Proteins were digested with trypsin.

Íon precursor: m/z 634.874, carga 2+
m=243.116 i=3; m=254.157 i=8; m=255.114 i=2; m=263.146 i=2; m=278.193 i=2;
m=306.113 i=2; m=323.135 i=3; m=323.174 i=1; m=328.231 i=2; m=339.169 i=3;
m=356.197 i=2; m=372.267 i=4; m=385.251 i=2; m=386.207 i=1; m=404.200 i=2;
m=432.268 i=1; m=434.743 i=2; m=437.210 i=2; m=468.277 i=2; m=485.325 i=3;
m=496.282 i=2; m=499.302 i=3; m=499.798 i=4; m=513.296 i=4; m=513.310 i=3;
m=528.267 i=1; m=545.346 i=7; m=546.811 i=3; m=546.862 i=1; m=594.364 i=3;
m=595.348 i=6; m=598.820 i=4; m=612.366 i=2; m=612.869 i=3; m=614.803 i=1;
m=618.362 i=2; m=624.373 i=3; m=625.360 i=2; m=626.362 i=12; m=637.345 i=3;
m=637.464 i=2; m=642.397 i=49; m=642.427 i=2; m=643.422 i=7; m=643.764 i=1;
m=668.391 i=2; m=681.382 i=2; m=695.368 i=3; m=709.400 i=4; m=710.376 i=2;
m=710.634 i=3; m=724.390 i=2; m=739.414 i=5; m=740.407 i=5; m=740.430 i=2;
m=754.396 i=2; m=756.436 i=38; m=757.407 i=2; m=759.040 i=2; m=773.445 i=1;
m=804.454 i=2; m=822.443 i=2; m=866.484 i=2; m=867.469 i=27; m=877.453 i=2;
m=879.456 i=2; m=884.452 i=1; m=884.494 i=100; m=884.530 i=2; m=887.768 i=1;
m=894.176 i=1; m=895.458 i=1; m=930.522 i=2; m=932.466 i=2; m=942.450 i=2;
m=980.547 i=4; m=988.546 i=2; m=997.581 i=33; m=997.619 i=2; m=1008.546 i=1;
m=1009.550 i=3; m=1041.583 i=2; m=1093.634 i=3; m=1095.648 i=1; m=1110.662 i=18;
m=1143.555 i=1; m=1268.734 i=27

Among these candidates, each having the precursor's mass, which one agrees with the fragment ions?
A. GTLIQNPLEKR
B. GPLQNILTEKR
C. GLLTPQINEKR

A - GTLIQNPLEKR. For the b and y ions, the match counts are 10 for A, 0 for B and 2 for C.

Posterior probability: 99%
Ions assigned:
356.197: internal-IQN
385.251: b4
496.282: b5-17
499.302: y8(2+)
513.310: b5
545.346: y4
624.373: y5-18
625.360: y5-17
626.362: parent-17(2+)
642.397: y5
724.390: b7
739.414: y6-17
756.436: y6
866.484: y7-18
867.469: y7-17
884.494: y7
980.547: y8-17
997.581: y8
1093.634: y9-17
1110.662: y9
1268.734: parent